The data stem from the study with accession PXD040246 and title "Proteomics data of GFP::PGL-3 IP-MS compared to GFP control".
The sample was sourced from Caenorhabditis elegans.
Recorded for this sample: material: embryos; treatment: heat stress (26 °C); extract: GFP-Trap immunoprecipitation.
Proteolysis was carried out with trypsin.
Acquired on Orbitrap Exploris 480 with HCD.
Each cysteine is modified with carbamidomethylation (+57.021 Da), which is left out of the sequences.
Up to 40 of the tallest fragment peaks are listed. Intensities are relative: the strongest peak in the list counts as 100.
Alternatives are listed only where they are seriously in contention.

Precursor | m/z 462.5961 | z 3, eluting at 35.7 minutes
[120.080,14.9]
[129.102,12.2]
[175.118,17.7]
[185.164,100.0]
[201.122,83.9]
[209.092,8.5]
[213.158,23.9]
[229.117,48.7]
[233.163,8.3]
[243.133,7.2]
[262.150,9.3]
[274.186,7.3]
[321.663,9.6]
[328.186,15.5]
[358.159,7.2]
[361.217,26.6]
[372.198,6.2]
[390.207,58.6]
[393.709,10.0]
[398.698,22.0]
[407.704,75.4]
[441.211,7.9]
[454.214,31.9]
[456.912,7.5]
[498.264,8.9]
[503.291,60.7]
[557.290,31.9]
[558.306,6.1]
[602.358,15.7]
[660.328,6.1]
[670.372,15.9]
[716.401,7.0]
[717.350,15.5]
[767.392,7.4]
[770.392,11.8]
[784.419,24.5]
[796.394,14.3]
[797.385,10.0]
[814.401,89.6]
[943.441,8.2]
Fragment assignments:
ion	m/z
y1	175.118
y2	262.150
y3	390.207
y4	503.291
y5	602.358
y6	716.401
b5	557.290
b6	670.372
b7	784.419
y3-H2O	372.198
b7-NH3	767.392
Ranked matches: {"KLEADLNVLQSR": "confident, 99%"}
Monoisotopic mass: 1384.7674 Da
Bonds covered: 7 of 11
Source protein: Intermediate filament protein ifa-3 (ifa-3, Q21065)
Protein positions: 98-109
Species: Caenorhabditis elegans
Measured neutral mass: 1384.766 Da